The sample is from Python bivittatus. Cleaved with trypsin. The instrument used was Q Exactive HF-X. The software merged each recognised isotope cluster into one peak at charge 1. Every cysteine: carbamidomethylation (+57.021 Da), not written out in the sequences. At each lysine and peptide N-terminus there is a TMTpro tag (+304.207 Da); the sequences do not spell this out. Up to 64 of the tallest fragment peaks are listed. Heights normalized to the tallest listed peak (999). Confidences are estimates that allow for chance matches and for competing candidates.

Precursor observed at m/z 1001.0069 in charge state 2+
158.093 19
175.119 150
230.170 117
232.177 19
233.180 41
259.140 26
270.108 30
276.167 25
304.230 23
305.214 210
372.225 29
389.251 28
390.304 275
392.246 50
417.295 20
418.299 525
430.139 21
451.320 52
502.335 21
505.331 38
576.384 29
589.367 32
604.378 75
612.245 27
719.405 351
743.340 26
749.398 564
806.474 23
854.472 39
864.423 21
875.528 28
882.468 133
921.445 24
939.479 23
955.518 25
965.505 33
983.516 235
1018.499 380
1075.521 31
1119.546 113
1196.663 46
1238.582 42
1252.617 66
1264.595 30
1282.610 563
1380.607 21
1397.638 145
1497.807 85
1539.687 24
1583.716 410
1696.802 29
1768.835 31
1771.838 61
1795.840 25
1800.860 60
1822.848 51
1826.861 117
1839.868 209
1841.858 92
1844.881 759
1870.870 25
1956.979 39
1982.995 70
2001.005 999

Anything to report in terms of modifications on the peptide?
Negative.

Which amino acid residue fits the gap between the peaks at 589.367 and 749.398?
Between the peaks lies a gap of 160.031, matching cysteine (C) with carbamidomethylation, for which the residue mass is 160.031.

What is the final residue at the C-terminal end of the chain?
Residue: arginine (R).

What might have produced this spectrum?
IWDYTPGDCSILTR
Estimated confidence: secure, 99%

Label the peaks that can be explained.
158.09  y1-17
175.12  y1
259.14  y2-17
270.11  PGD internal
276.17  y2
305.21  whole tag
372.23  y3-17
389.25  y3
390.30  a1
418.30  b1
430.14  PGDC internal
502.34  y4
576.38  a2
589.37  y5
604.38  b2
719.41  b3
749.40  y6
854.47  a4
864.42  y7
882.47  b4
921.45  y8
955.52  a5
965.51  b5-18
983.52  b5
1018.50  y9
1119.55  y10
1252.62  b8
1264.60  y11-18
1282.61  y11
1380.61  y12-17
1397.64  y12
1583.72  y13
2001.01  precursor

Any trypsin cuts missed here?
None were missed.

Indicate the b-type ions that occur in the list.
b1, b2, b3, b4, b5 and b8.

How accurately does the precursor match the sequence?
That is an error of -0.3 ppm, since the calculated m/z is 1001.0072.

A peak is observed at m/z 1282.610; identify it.
It is y11 at m/z 1282.610: the last 11 residues (YTPGDCSILTR), charge 1+.